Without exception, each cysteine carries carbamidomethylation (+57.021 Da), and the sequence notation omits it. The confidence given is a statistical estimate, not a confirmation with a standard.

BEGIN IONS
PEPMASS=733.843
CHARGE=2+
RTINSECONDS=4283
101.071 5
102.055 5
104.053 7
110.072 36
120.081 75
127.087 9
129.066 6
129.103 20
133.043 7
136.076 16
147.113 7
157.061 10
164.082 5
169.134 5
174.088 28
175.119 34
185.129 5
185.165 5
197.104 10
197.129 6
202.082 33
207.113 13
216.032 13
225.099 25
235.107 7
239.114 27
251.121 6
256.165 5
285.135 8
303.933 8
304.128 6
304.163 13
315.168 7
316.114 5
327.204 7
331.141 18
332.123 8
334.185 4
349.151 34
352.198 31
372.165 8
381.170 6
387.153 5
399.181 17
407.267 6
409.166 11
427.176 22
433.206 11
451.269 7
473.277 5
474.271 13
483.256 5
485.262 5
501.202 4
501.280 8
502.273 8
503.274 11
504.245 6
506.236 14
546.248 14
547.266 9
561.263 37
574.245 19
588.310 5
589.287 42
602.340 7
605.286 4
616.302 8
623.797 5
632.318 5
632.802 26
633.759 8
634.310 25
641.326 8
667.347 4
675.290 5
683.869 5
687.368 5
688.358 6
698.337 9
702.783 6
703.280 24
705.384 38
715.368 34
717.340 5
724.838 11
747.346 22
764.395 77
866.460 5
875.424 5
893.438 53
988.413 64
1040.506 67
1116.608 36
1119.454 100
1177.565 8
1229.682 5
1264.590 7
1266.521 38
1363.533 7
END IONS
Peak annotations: 764.395 -> y6, 120.081 -> Imm-F, 1040.506 -> y8, 893.438 -> y7, 589.287 -> y9^2, 110.072 -> Imm-H, 175.119 -> y1, 632.802 -> y10^2, 427.176 -> b4, 574.245 -> b5, 399.181 -> a4, 136.076 -> Imm-Y, 546.248 -> a5, 409.166 -> b4-H2O, 724.838 -> p-H2O^2, 372.165 -> int SHF, 1177.565 -> y9, 104.053 -> Imm-M, 451.269 -> y3, 1264.590 -> y10, 623.797 -> y10-H2O^2, 102.055 -> Imm-E, 875.424 -> y7-H2O, 667.347 -> y5
Likeliest peptide: AMSHFEPSEYIR [99%]
Chemical formula: C65H95N17O20S
Cleavages seen: 8 of 11
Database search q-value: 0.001
Protein: Aconitate hydratase, mitochondrial (Aco2, Q99KI0)
Residues: 33-44
Measured neutral mass: 1465.671 Da
Peptide ends: one end was not made by the enzyme
Order taken from the database: A1-M2, S8-E9, Y10-I11

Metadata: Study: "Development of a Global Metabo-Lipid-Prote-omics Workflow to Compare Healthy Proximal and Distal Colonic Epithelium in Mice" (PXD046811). In terms of species, the sample is from Mus musculus. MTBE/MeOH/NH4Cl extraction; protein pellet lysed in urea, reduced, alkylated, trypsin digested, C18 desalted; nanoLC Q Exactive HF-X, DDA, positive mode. Sample conditions: genotype: wild type; health: healthy. Proteolytic enzyme: trypsin. Instrument: Q Exactive HF-X, HCD.